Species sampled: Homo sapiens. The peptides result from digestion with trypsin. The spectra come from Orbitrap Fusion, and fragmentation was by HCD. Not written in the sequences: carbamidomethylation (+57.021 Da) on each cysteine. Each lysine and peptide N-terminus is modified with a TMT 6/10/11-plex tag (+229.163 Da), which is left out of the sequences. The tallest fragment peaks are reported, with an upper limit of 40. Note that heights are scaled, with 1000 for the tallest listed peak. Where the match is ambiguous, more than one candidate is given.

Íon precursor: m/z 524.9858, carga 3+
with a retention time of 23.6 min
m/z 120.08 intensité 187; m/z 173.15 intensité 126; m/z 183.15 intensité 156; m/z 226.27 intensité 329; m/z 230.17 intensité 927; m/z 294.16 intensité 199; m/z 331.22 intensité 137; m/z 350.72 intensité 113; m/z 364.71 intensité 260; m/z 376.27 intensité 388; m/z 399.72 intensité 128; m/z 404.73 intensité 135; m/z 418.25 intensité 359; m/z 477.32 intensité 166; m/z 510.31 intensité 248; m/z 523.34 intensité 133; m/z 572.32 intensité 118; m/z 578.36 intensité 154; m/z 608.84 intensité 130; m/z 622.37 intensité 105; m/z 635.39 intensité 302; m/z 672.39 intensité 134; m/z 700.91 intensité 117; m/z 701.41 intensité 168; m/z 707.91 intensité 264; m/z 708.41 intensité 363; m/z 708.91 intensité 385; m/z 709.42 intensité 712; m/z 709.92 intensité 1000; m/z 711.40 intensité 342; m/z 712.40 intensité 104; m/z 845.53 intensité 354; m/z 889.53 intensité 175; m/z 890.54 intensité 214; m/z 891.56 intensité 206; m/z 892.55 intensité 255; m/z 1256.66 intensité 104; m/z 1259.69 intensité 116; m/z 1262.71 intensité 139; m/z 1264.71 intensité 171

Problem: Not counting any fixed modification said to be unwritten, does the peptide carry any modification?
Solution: Negative.

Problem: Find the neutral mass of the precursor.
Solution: 1571.936 Da, where the mass equals 3 times (m/z − 1.00728).

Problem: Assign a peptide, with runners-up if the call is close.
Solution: TSPGRPLGTTK [very high, 99%]

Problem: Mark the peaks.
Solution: 376.27 -> y1+; 477.32 -> y2+; 635.39 -> y4+; 845.53 -> y6+; 578.36 -> y9++; 331.22 -> b1+; 418.25 -> b2+; 572.32 -> b4+; 364.71 -> b5++; 711.40 -> b5-NH3+; 404.73 -> b6-NH3++; 230.17 -> tag ion

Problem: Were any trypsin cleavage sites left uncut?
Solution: No site was missed.

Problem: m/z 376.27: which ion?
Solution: At m/z 376.27: y1+, corresponding to the last residue (K), charge 1+.

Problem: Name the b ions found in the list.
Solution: b1, b2, b4 and b5.